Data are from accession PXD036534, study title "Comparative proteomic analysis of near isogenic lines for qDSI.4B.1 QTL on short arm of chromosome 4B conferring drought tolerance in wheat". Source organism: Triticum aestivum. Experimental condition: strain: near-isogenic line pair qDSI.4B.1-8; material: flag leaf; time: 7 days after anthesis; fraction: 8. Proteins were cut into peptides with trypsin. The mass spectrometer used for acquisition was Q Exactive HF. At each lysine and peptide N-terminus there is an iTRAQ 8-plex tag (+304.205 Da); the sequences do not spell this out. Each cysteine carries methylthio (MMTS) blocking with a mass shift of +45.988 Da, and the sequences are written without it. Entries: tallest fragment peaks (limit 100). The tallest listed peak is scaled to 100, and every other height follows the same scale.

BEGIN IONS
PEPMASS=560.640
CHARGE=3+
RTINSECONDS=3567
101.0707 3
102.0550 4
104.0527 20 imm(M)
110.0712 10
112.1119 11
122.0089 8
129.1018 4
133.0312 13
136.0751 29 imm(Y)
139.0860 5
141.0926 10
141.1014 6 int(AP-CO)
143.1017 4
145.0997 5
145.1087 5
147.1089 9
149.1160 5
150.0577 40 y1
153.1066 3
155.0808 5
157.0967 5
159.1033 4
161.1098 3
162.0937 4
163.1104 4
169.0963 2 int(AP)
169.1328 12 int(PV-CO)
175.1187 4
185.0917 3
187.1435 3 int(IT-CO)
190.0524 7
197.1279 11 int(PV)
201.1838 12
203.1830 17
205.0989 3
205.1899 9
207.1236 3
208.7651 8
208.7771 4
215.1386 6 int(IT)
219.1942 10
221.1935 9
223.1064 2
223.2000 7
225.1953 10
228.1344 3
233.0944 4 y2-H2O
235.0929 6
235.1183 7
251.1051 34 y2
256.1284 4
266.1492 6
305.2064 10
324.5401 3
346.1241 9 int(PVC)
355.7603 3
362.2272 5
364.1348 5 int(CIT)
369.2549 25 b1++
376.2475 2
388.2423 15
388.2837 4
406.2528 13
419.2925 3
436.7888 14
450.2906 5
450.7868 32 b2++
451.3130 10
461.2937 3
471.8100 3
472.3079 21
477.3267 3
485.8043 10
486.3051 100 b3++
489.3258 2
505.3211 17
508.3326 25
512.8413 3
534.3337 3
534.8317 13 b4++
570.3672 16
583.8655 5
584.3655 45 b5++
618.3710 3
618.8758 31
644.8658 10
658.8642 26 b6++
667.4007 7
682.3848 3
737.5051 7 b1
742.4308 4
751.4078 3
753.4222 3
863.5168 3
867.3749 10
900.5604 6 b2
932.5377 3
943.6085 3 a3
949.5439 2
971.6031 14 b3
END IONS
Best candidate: KYAPVCITM (99%)
Intensity explained: 46%
Observed mass: 1678.898 Da
Specificity: one end was not made by the enzyme
Order not shown by the fragments: none